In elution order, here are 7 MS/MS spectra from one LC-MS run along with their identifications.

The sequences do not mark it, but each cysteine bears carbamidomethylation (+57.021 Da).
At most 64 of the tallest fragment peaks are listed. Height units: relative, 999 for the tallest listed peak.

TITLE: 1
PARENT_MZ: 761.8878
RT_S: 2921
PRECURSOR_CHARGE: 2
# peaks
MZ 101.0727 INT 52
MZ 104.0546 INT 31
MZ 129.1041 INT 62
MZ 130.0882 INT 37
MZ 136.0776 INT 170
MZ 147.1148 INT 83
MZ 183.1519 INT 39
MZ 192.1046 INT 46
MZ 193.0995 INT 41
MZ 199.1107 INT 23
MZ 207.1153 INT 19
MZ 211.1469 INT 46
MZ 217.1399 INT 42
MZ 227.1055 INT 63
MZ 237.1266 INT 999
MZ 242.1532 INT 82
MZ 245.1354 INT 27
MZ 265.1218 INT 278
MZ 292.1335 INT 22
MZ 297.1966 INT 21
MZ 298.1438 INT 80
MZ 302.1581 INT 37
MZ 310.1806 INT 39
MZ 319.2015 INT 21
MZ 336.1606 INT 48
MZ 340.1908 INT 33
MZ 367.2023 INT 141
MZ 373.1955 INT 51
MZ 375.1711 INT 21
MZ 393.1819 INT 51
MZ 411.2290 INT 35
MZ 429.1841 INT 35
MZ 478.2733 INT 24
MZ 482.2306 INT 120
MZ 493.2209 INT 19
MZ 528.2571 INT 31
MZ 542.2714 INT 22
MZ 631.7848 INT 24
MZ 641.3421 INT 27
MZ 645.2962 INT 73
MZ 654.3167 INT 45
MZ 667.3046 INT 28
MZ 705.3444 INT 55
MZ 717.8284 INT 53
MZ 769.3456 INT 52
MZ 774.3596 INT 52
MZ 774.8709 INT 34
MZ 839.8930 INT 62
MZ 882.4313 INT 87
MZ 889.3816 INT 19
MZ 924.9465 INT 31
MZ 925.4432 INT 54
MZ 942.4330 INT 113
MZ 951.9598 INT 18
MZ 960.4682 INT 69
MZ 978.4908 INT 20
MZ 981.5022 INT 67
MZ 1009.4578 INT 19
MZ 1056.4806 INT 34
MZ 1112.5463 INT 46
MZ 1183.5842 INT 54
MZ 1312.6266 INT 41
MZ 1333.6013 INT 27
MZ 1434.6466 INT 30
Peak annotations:
ion	m/z
y1 +K	147.1148
y3 +TA	319.2015
y6 +GYD	654.3167
y7 +D	769.3456
y8 +I	882.4313
y9 +V	981.5022
y10 +M	1112.5463
y11 +A	1183.5842
y12 +E	1312.6266
y13^2 +P	705.3444
b2 +LP	211.1469
b3 +E	340.1908
b4 +A	411.2290
b5 +M	542.2714
b6 +V	641.3421
y1-18	129.1041
y1-17	130.0882
a2	183.1519
internal PEA	298.1438
internal AMV	302.1581
internal PEAM	429.1841
internal PEAMV	528.2571
Imm-M	104.0546
Imm-Y	136.0776
Putative peptide: LPEAMVIDGYDTAK
Estimated probability: 0.99
Mods: none
Mass error: +14.8 ppm
Backbone bonds with an ion: 10 of 13
Measured neutral mass: 1521.761 Da
Order not shown by the fragments: G9-D11, T12-A13

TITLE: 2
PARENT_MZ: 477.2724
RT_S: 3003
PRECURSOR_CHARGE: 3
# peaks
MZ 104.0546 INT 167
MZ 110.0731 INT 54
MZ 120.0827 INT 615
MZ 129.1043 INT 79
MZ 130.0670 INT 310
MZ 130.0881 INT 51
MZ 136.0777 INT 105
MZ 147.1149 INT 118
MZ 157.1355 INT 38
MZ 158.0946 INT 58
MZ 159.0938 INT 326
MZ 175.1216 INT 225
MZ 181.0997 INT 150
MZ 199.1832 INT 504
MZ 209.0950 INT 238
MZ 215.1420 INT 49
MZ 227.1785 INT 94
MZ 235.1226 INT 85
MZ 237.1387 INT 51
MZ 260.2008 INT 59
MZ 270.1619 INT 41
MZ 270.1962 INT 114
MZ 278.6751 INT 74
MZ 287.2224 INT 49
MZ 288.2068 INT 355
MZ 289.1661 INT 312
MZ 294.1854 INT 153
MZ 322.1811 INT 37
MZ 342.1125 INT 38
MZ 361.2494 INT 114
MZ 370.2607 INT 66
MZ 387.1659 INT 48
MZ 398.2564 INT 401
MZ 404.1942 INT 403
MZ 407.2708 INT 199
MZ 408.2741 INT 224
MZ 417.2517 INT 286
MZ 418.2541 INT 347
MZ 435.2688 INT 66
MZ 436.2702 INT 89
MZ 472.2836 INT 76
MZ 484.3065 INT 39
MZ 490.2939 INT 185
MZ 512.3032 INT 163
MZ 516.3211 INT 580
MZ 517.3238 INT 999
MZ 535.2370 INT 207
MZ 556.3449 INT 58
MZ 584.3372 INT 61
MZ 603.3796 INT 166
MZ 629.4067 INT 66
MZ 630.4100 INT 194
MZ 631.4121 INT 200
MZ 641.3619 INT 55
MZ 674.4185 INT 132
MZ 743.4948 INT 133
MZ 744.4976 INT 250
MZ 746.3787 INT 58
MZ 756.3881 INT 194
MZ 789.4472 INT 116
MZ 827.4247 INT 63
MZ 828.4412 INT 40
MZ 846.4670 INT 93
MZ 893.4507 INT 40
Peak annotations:
ion	m/z
y1 +K	147.1149
y2 +L	260.2008
y3 +T	361.2494
y4 +E	490.2939
y5 +L	603.3796
y6 +A	674.4185
y7 +D	789.4472
y8 +G	846.4670
b2 +RL	270.1962
b3 +Q	398.2564
b4 +W	584.3372
b5 +G	641.3619
b6 +D	756.3881
b7 +A	827.4247
y1-18	129.1043
y1-17	130.0881
y4-18	472.2836
y4-17^2	237.1387
a3	370.2607
a4	556.3449
Imm-W	159.0938
Putative peptide: RLQWGDALETLK
Estimated probability: 0.99
Mods: none
Mass error: +16.0 ppm
Backbone bonds with an ion: 10 of 11
Measured neutral mass: 1428.795 Da
Order not shown by the fragments: R1-L2

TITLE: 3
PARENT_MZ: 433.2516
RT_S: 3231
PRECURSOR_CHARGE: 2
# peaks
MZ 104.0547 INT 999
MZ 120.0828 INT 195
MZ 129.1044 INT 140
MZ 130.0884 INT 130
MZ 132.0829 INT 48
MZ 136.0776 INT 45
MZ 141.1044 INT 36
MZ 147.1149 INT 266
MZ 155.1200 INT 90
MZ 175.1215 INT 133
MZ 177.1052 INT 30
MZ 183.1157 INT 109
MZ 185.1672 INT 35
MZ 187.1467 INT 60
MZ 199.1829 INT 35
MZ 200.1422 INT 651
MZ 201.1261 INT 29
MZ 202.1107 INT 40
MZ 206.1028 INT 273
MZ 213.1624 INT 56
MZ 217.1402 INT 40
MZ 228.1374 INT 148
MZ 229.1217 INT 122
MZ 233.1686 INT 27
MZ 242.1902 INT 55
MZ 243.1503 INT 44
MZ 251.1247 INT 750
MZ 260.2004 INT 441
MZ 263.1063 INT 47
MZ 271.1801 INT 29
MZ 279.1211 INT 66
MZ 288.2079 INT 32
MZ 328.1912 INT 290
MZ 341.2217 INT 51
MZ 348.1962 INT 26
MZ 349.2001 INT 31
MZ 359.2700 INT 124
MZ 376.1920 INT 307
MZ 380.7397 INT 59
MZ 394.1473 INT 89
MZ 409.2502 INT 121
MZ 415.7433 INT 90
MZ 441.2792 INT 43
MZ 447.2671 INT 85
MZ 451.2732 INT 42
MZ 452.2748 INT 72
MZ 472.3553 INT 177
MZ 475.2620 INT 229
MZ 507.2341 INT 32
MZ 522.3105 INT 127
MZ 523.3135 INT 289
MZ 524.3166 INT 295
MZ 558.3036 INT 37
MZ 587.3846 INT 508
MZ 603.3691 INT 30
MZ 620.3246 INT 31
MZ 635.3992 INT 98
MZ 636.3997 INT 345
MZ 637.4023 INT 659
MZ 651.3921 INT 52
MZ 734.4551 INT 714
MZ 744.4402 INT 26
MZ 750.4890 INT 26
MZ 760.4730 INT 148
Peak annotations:
ion	m/z
y1 +K	147.1149
y2 +I	260.2004
y3 +V	359.2700
y4 +L	472.3553
y5 +D	587.3846
y6 +F	734.4551
b2 +MF	279.1211
b3 +D	394.1473
b4 +L	507.2341
y1-18	129.1044
y1-17	130.0884
y2-18	242.1902
a2	251.1247
internal LV-28	185.1672
internal DL-28	201.1261
internal LV	213.1624
internal DL	229.1217
internal FD	263.1063
internal DLV	328.1912
internal FDL	376.1920
internal DLVI	441.2792
internal FDLV	475.2620
Imm-M	104.0547
Imm-F	120.0828
Putative peptide: MFDLVIK
Estimated probability: 0.99
Mods: none
Mass error: +12.4 ppm
Backbone bonds with an ion: 6 of 6
Measured neutral mass: 864.489 Da
Order not shown by the fragments: none
Further peaks fit a co-eluting peptide: NLLAYLR, 2+, precursor 431.77. Ions: y1 175.1215, b2 228.1374, y2 288.2079, b3 341.2217, y3 451.2732, y4 522.3105, y5 635.3992

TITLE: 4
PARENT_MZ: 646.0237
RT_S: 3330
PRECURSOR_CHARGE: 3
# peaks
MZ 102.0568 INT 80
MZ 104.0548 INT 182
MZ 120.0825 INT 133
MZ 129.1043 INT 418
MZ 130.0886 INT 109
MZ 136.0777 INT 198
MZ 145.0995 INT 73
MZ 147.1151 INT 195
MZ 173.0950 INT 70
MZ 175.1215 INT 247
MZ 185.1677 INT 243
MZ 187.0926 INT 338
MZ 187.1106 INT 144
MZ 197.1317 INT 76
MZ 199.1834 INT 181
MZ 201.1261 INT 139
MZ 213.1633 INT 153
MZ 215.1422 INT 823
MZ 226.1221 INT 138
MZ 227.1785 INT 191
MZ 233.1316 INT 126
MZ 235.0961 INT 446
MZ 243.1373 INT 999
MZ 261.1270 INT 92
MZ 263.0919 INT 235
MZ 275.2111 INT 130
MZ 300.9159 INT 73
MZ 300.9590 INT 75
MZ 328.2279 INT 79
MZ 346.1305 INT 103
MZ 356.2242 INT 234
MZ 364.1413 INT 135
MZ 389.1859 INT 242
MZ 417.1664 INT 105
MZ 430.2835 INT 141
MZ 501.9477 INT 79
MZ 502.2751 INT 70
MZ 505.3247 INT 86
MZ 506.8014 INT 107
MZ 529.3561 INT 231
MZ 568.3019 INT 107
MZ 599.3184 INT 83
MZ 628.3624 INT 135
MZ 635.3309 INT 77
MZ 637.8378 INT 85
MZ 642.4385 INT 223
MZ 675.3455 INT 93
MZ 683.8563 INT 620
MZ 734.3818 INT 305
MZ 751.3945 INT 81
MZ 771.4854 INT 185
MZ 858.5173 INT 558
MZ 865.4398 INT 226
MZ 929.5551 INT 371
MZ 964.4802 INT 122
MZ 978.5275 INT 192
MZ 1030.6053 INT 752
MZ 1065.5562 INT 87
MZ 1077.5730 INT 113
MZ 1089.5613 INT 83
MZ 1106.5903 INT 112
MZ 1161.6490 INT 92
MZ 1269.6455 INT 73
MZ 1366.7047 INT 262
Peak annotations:
ion	m/z
y1 +K	147.1151
y2 +K	275.2111
y4 +MV	505.3247
y6 +MD	751.3945
y7 +N	865.4398
y8 +I	978.5275
y9 +Q	1106.5903
y10 +Y	1269.6455
y10^2	635.3309
y11 +P	1366.7047
y11^2	683.8563
y12^2 +T	734.3818
b2 +IE	243.1373
b3 +L	356.2242
y1-18	129.1043
y1-17	130.0886
y9-17	1089.5613
y11-17^2	675.3455
a2	215.1422
a3	328.2279
internal PYQ	389.1859
internal PYQI	502.2751
Imm-E	102.0568
Imm-M	104.0548
Imm-Y	136.0777
Putative peptide: IELLTPYQINMDMVKK
Estimated probability: 0.99
Mods: none
Mass error: +14.6 ppm
Backbone bonds with an ion: 12 of 15
Measured neutral mass: 1935.049 Da
Order not shown by the fragments: I1-E2, M11-D12, M13-V14
Further peaks fit a co-eluting peptide: MMTASEIVALAR, 2+, precursor 646.85. Ions: y1 175.1215, b2 263.0919, b3 364.1413, y4 430.2835, y5 529.3561, y6 642.4385, y7 771.4854, y8 858.5173, y9 929.5551, y10 1030.6053, y11 1161.6490

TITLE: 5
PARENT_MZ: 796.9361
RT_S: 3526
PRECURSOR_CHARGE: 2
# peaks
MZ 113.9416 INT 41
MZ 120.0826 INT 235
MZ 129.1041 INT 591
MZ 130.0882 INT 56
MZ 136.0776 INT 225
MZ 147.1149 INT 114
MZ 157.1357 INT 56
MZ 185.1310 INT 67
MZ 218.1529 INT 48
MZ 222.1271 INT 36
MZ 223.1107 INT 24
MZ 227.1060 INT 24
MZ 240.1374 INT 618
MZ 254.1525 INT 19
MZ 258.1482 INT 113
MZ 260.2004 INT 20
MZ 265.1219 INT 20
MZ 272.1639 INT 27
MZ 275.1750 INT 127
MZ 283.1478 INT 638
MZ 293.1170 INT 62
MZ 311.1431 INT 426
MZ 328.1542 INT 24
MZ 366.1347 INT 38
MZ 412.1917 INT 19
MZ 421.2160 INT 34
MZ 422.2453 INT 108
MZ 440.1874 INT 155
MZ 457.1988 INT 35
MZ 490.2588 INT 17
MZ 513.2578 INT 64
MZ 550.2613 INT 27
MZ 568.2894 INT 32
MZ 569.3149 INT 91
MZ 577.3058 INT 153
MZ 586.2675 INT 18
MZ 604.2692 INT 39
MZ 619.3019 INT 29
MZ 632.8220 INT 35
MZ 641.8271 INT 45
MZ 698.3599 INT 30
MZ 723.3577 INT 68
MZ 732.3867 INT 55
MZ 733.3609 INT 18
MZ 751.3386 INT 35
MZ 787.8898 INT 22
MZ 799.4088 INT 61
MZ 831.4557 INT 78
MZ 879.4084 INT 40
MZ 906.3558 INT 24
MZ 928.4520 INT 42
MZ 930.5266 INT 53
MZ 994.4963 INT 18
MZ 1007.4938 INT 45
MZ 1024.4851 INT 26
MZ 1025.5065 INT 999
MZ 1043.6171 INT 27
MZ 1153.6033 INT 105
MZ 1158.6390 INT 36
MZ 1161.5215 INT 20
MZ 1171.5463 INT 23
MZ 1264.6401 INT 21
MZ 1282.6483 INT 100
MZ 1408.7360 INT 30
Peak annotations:
ion	m/z
y1 +K	147.1149
y2 +L	260.2004
y4 +DD	490.2588
y5 +E	619.3019
y6 +L	732.3867
y7 +V	831.4557
y8 +V	930.5266
y9 +L	1043.6171
y10 +D	1158.6390
y12 +SY	1408.7360
b2 +IA	185.1310
b3 +S	272.1639
b5 +YD	550.2613
y1-18	129.1041
y1-17	130.0882
b3-18	254.1525
a2	157.1357
Imm-Y	136.0776
Putative peptide: IASYDLVVLEDDLK
Estimated probability: 0.90
Mods: none
Mass error: +14.5 ppm
Backbone bonds with an ion: 11 of 13
Measured neutral mass: 1591.858 Da
Order not shown by the fragments: I1-A2

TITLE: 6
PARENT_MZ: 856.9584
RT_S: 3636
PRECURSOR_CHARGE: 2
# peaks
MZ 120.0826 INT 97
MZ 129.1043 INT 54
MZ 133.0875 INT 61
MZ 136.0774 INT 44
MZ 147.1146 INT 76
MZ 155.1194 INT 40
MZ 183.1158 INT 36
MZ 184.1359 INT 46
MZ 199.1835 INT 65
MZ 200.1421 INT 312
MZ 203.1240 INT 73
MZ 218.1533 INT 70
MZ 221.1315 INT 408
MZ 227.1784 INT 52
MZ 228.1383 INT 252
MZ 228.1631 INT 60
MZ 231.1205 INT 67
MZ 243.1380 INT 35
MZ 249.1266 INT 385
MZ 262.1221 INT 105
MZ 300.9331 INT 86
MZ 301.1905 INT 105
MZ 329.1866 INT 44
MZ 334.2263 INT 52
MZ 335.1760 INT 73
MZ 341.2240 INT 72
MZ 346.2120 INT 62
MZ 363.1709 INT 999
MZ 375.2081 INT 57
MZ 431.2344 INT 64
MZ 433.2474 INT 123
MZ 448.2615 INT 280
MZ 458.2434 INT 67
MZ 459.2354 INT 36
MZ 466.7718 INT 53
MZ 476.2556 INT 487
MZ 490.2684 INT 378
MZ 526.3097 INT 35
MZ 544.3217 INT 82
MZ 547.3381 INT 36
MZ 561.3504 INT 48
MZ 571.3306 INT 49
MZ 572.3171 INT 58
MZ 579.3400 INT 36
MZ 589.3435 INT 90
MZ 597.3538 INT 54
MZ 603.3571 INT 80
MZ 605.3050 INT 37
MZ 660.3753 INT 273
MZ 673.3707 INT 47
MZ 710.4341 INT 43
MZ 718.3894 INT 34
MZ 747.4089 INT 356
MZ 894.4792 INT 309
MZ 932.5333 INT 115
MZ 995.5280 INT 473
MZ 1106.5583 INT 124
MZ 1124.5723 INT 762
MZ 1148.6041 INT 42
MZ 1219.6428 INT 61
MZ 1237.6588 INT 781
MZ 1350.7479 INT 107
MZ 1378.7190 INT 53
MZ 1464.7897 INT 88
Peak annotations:
ion	m/z
y1 +K	147.1146
y2 +A	218.1533
y3 +Q	346.2120
y4 +S	433.2474
y5 +G	490.2684
y6 +I	603.3571
y7 +G	660.3753
y8 +S	747.4089
y9 +F	894.4792
y10 +T	995.5280
y11 +E	1124.5723
y12 +I	1237.6588
y13 +I	1350.7479
y14 +N	1464.7897
b2 +TF	249.1266
b3 +N	363.1709
b4 +I	476.2556
b5 +I	589.3435
b6 +E	718.3894
y1-18	129.1043
y2-18	200.1421
y3-17	329.1866
y11-18	1106.5583
y12-18	1219.6428
b4-18	458.2434
b5-18	571.3306
b5-17	572.3171
a2	221.1315
a3	335.1760
a4	448.2615
a5	561.3504
internal II-28	199.1835
internal II	227.1784
internal NI	228.1383
internal IE	243.1380
internal FN	262.1221
internal NII	341.2240
internal FNI	375.2081
Imm-F	120.0826
Putative peptide: TFNIIETFSGIGSQAK
Estimated probability: 0.99
Mods: none
Mass error: +14.1 ppm
Backbone bonds with an ion: 14 of 15
Measured neutral mass: 1711.902 Da
Order not shown by the fragments: T1-F2

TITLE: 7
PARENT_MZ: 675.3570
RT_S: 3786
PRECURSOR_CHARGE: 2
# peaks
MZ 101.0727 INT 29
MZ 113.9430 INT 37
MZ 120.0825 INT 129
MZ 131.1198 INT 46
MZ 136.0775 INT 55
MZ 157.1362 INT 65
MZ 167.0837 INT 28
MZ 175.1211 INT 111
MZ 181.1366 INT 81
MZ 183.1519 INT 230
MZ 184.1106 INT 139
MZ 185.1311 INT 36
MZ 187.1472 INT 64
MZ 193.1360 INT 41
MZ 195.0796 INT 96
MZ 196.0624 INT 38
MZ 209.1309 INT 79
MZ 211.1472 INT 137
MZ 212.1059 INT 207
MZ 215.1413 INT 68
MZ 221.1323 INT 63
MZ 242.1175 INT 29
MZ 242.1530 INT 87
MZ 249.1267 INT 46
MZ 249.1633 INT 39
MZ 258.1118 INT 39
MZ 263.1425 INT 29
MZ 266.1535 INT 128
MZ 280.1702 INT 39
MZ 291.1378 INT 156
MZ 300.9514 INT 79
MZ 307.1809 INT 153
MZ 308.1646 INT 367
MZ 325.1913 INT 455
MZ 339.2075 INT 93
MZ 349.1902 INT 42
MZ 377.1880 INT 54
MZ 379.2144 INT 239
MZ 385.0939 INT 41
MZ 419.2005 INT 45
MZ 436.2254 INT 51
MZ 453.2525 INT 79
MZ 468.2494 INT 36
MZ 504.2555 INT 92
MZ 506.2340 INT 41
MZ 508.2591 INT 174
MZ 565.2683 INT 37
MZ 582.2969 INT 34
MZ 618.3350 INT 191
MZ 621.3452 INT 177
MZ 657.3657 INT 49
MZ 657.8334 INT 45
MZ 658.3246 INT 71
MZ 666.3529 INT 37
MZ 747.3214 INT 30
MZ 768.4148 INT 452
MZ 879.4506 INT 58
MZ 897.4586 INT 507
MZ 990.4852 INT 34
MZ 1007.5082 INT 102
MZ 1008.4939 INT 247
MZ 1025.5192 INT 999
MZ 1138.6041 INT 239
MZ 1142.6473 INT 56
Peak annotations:
ion	m/z
y1 +R	175.1211
y3 +GF	379.2144
y4 +E	508.2591
y5 +I	621.3452
y6 +F	768.4148
y7 +E	897.4586
y8 +Q	1025.5192
y9 +I	1138.6041
y10^2 +P	618.3350
b2 +NP	212.1059
b3 +I	325.1913
b4 +Q	453.2525
b5 +E	582.2969
y7-18	879.4506
y8-18	1007.5082
y8-17	1008.4939
y8-18^2	504.2555
b2-17	195.0796
b3-18	307.1809
b3-17	308.1646
b4-17	436.2254
b5-17	565.2683
a2	184.1106
prec-18^2	666.3529
internal PI-28	183.1519
internal PI	211.1472
internal IQ	242.1530
internal QE	258.1118
internal PIQ	339.2075
internal PIQE	468.2494
Imm-Q	101.0727
Imm-F	120.0825
Putative peptide: NPIQEFIEGFR
Estimated probability: 0.99
Mods: none
Mass error: +16.2 ppm
Backbone bonds with an ion: 9 of 10
Measured neutral mass: 1348.699 Da
Order not shown by the fragments: G9-F10

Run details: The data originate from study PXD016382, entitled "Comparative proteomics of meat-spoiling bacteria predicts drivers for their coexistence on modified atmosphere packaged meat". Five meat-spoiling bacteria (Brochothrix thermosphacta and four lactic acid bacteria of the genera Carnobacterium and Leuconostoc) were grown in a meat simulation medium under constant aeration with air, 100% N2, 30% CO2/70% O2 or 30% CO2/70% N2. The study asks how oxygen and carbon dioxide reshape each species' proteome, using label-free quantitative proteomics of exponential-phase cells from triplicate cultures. Cleavage enzyme: trypsin. The fragmentation method was HCD, and the measurements were made on Q Exactive HF-X.